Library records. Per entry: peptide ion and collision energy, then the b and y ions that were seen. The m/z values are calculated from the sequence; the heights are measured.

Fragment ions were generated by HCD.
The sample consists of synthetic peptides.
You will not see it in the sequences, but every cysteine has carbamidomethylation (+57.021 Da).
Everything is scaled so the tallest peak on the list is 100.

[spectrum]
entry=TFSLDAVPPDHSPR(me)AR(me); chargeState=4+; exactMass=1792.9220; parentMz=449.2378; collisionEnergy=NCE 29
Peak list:
	530.786|100 "y9++"
	482.260|50 "y8++"
	354.193|43 "y9+++"
	376.220|33 "y6++"
	673.352|12 "y12++"
	433.733|9 "y7++"
	449.239|8 "b4"
	249.123|6 "b2"
	321.842|6 "y8+++"
	580.320|5 "y10++"
	615.839|5 "y11++"
	189.135|4 "y1"
	635.304|4 "b6"
	564.266|3 "b5"
	751.432|3 "y6"
	336.155|1 "b3"

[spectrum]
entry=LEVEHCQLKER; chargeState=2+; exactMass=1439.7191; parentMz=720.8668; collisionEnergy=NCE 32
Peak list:
	485.748|100 "y7++"
	599.803|100 "y9++"
	243.134|99 "b2"
	833.430|91 "y6"
	970.489|77 "y7"
	175.119|61 "y1"
	1099.531|54 "y8"
	550.269|49 "y8++"
	664.325|38 "y10++"
	1198.600|33 "y9"
	673.399|27 "y5"
	304.162|24 "y2"
	608.304|21 "b5"
	342.202|19 "b3"
	432.257|19 "y3"
	545.341|17 "y4"
	896.393|14 "b7"
	768.334|11 "b6"
	1009.477|10 "b8"
	471.245|6 "b4"
	1266.615|6 "b10"
	417.219|5 "y6++"
	1327.642|5 "y10"

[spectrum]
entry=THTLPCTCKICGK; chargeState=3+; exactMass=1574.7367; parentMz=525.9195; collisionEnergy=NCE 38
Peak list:
	239.114|100 "b2"
	562.256|94 "y9++"
	364.165|53 "y3"
	477.249|35 "y4"
	866.422|28 "y7"
	1123.506|28 "y9"
	340.162|24 "b3"
	204.134|23 "y2"
	453.246|23 "b4"
	765.375|22 "y6"
	605.344|21 "y5"
	1026.453|17 "y8"
	513.730|16 "y8++"
	147.113|13 "y1"
	618.799|9 "y10++"
	383.191|5 "y6++"
	550.298|4 "b5"
	710.329|4 "b6"
	669.322|3 "y11++"
	433.715|2 "y7++"
	715.323|2 "b12++"
	275.653|1 "b5++"
	303.176|1 "y5++"
	811.377|1 "b7"

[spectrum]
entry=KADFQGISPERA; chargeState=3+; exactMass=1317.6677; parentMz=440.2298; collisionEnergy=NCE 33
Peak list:
	559.283|100 "y5"
	472.251|73 "y4"
	647.315|38 "b6"
	236.629|35 "y4++"
	560.275|26 "y10++"
	462.235|17 "b4"
	375.199|14 "y3"
	729.389|14 "y7"
	246.156|8 "y2"
	280.145|8 "y5++"
	315.166|8 "b3"
	295.650|6 "b5++"
	760.399|6 "b7"
	200.139|5 "b2"
	324.161|5 "b6++"
	672.367|5 "y6"
	590.293|3 "b5"

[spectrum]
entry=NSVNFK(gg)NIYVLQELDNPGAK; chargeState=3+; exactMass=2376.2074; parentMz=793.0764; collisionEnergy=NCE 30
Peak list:
	843.421|100 "y8"
	714.378|85 "y7"
	971.479|82 "y9"
	372.224|80 "y4"
	1084.563|75 "y10"
	601.294|53 "y6"
	486.267|41 "y5"
	202.082|33 "b2"
	301.151|33 "b3"
	1031.527|29 "b8"
	1183.632|29 "y11"
	1194.590|23 "b9"
	1293.659|15 "b10"
	918.443|14 "b7"
	562.262|13 "b5"
	804.400|13 "b6"
	1346.695|13 "y12"
	597.799|12 "b9++"
	516.267|9 "b8++"
	647.333|9 "b10++"
	147.113|8 "y1"
	415.194|8 "b4"
	542.785|8 "y10++"
	275.171|7 "y3"
	908.484|7 "y15++"
	459.725|6 "b7++"
	1088.573|6 "y18++"
	218.150|5 "y2"
	832.426|5 "b13++"
	1406.743|5 "b11"

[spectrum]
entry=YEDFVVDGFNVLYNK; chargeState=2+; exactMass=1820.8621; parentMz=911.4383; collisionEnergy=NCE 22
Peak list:
	1168.600|100 "y10"
	1069.531|71 "y9"
	654.277|41 "b5"
	954.504|32 "y8"
	408.140|31 "b3"
	1267.668|31 "y11"
	424.219|29 "y3"
	555.209|25 "b4"
	261.156|23 "y2"
	537.303|23 "y4"
	293.113|21 "b2"
	753.345|21 "b6"
	1529.763|14 "y13"
	750.414|12 "y6"
	868.372|10 "b7"
	1285.573|9 "b11"
	1414.737|8 "y12"
	897.483|7 "y7"
	1398.658|7 "b12"
	1072.462|5 "b9"
	1561.721|5 "b13"
	147.113|4 "y1"
	636.372|4 "y5"
	925.394|2 "b8"
	1186.505|2 "b10"
	707.872|1 "y12++"
	765.385|1 "y13++"
	1675.764|1 "b14"

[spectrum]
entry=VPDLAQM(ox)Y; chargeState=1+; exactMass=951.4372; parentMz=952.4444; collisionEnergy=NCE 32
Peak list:
	312.155|100 "b3"
	624.335|81 "b6"
	496.277|79 "b5"
	329.117|68 "y2"
	425.239|61 "b4"
	853.376|35 "y7"
	457.175|30 "y3"
	771.371|24 "b7"
	182.081|20 "y1"
	197.128|18 "b2"
	528.212|12 "y4"
	641.296|10 "y5"